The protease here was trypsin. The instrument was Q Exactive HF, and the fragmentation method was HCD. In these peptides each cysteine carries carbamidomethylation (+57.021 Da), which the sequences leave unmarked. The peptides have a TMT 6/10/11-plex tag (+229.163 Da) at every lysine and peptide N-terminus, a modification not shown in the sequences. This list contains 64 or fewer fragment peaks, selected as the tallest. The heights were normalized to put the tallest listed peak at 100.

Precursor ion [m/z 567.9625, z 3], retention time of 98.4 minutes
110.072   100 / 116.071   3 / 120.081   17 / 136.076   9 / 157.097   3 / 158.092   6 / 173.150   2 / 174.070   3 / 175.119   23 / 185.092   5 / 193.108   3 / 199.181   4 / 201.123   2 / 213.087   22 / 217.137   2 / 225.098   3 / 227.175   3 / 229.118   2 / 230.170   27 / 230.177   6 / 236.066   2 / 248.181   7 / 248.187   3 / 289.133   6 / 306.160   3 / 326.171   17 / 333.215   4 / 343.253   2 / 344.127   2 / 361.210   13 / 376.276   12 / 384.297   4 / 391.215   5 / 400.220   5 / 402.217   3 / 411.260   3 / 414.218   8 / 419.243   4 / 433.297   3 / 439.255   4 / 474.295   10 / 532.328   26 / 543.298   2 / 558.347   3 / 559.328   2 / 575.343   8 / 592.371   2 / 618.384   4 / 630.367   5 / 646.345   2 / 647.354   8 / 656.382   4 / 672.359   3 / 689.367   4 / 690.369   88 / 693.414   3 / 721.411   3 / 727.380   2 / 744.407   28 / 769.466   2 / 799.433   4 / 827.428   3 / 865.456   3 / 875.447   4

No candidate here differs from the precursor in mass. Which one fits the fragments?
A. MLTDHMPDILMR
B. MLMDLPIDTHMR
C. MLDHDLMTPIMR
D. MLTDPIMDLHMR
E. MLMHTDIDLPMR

A - MLTDHMPDILMR. The counts of b and y ions that match are 13 for A, 4 for B, 5 for C, 6 for D and 5 for E.

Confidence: 0.99
Ions assigned: 110.072 (immonium H), 690.369 (b4+), 744.407 (y6+), 230.170 (whole tag), 532.328 (y4+), 175.119 (y1+), 213.087 (int(PD)), 326.171 (int(PDI)), 361.210 (b1+), 474.295 (b2+), 647.354 (y5+), 414.218 (b5++), 575.343 (b3+), 289.133 (y2-NH3+), 158.092 (y1-NH3+), 185.092 (int(PD-CO)), 439.255 (int(PDIL)), 333.215 (a1+), 875.447 (y7+), 799.433 (a5+), 199.181 (int(IL-CO)), 419.243 (y3+), 402.217 (y3-NH3+), 827.428 (b5+), 672.359 (b4-H2O+), 306.160 (y2+), 227.175 (int(IL)), 344.127 (int(MPD)), 727.380 (y6-NH3+), 201.123 (int(DI-CO)), 229.118 (int(DI))